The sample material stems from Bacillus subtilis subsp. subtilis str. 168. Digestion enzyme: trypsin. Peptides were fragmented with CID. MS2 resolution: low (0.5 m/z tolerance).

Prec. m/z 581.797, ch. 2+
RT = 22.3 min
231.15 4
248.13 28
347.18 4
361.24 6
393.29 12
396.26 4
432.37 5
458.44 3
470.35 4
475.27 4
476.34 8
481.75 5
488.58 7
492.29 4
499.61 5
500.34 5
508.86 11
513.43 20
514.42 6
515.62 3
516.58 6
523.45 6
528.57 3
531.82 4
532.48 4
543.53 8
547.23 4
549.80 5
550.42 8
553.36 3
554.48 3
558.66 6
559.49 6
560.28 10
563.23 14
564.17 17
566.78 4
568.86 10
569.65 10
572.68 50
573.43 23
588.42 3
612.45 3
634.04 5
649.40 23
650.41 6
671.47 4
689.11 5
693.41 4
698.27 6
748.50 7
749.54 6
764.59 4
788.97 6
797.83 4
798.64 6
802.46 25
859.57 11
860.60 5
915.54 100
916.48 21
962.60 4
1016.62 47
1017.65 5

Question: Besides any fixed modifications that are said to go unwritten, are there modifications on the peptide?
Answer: No, none to report.

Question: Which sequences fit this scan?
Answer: AELRSNMITQ [99%]

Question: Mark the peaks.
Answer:
- y2-NH3, 231.15
- y2, 248.13
- y3, 361.24
- b4, 470.35
- y4-NH3, 475.27
- y4, 492.29
- b9++, 508.86
- p-H2O++, 572.68
- y5-H2O, 588.42
- b6, 671.47
- y6, 693.41
- b7, 802.46
- b8, 915.54
- b8 isotope, 916.48
- y8, 962.60
- b9, 1016.62
- b9 isotope, 1017.65

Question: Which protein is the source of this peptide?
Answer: Dihydroxy-acid dehydratase (ilvD, P51785), residues 2 to 11.

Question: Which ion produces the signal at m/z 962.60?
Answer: m/z 962.60: y8, the last 8 residues (LRSNMITQ), charge 1+.

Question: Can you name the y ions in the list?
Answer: y2, y3, y4, y6 and y8.